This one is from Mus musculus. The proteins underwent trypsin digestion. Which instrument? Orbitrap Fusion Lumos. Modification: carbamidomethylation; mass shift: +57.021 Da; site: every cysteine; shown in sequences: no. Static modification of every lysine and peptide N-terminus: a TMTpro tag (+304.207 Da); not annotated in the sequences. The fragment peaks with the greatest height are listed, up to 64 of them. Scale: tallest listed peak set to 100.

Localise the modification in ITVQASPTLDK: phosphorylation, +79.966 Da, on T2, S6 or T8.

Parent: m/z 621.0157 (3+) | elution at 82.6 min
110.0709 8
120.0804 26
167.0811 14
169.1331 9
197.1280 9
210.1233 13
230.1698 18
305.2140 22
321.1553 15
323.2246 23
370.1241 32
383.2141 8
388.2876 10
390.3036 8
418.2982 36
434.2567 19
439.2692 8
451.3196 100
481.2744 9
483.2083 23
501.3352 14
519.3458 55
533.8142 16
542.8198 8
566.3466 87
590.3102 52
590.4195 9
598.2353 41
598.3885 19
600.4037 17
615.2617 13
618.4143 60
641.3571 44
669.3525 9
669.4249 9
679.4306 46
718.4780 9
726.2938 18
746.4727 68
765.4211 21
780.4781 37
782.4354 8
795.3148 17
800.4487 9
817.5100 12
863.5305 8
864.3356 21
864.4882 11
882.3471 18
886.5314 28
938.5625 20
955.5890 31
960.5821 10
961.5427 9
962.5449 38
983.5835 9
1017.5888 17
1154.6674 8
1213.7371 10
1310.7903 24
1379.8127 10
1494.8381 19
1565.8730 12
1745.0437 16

ion(s): y5^2 at 439.2692 and y4 at 780.4781 | fits: S6 | does not fit: T8. Placement on S6 fits b2 at 519.3458, b3 at 618.4143 and b4 at 746.4727; placement on T2 does not. The peptide is ITVQAS(+79.97)PTLDK, with the modification on S6.

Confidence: near certain, 99%
Peak assignments: 305.21 [cleaved tag], 390.30 [a1], 418.30 [b1], 439.27 [y5^2], 451.32 [y1], 501.34 [b2-H2O], 519.35 [b2], 566.35 [y2], 590.42 [a3], 600.40 [b3-H2O], 618.41 [b3], 679.43 [y3], 718.48 [a4], 746.47 [b4], 780.48 [y4], 817.51 [b5], 886.53 [b6-H3PO4], 983.58 [b7-H3PO4], 1017.59 [y7-H3PO4]